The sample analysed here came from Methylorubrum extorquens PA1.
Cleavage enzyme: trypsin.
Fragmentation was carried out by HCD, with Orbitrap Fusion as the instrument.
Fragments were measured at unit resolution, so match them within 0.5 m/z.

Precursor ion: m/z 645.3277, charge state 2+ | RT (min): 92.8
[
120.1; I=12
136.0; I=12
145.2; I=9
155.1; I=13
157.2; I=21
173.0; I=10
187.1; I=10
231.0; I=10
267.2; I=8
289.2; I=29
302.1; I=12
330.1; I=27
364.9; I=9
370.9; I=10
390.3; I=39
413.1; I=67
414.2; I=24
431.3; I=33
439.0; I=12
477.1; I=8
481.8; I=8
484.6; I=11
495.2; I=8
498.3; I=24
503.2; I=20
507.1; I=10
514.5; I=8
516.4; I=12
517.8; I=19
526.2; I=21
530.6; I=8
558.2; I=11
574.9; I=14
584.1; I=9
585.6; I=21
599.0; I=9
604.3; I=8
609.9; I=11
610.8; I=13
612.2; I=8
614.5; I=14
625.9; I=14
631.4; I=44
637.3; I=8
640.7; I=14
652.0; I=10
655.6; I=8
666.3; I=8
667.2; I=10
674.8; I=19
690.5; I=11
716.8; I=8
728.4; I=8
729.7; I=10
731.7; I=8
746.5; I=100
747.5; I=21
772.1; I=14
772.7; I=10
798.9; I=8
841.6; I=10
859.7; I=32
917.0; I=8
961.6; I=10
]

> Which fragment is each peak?
imm. F (120.1) | y1-H2O (157.2) | a2 (231.0) | y3 (289.2) | a3 (302.1) | b3 (330.1) | y4 (390.3) | b4-H2O (413.1) | b4 (431.3) | y5 (503.2) | y10++ or a5 (516.4) | b5-H2O (526.2) | y6 (631.4) | y7-H2O (728.4) | y7 (746.5) | y7 13C (747.5) | y8 (859.7)

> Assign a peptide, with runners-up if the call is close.
[Gln->pyro-Glu]-QFATLDQLTGGR
ID confidence: 0.99
Other candidates: none

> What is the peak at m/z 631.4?
The m/z 631.4 peak is y6, meaning the last 6 residues (QLTGGR), charge 1+.

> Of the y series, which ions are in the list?
y3, y4, y5, y6, y7 and y8.

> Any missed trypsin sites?
Missed sites: 0.